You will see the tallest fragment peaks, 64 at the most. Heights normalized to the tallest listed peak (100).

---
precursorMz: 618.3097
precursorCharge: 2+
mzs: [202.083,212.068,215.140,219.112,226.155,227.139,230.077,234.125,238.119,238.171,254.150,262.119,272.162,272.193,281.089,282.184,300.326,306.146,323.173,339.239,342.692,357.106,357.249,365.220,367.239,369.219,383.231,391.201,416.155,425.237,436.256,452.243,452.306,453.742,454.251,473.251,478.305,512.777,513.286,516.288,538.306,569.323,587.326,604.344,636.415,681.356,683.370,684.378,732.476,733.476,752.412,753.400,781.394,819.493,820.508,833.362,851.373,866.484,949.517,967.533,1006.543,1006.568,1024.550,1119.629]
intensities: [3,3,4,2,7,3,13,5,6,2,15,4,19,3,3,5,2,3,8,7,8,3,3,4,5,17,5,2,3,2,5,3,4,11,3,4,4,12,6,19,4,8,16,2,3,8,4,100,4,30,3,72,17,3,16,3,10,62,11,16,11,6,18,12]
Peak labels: {"282.18": "y2 +TR[Label:13C(6)]", "369.22": "y3 +S", "516.29": "y4 +F", "587.33": "y5 +A", "684.38": "y6 +P", "342.69": "y6²⁺", "851.37": "y7 +S[Phospho]", "272.16": "b3 +LGT", "753.40": "y7-H3PO4", "833.36": "y7-H2O", "866.48": "y8-H3PO4", "967.53": "y9-H3PO4", "1024.55": "y10-H3PO4", "512.78": "y10-H3PO4²⁺", "254.15": "b3-H2O", "367.24": "b4-H2O", "569.32": "precursor-H3PO4²⁺", "215.14": "internal TL", "219.11": "internal AF", "281.09": "internal LS[Phospho]", "306.15": "internal AFS"}
Best match: LGTLS[Phospho]PAFSTR[Label:13C(6)]
Certainty: 0.99
Elemental formula: C45[13C]6H85N14O19P
Monoisotopic mass: 1234.6054 Da
Error: -0.5 ppm
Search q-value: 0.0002
Protein's organism: Homo sapiens

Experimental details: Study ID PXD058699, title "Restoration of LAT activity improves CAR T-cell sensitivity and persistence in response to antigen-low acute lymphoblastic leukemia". organism=Homo sapiens. Proteins were cut into peptides with trypsin. Mass spectrometer: Q Exactive HF-X. Fragments with a clear isotope pattern were recalculated as singly charged ions.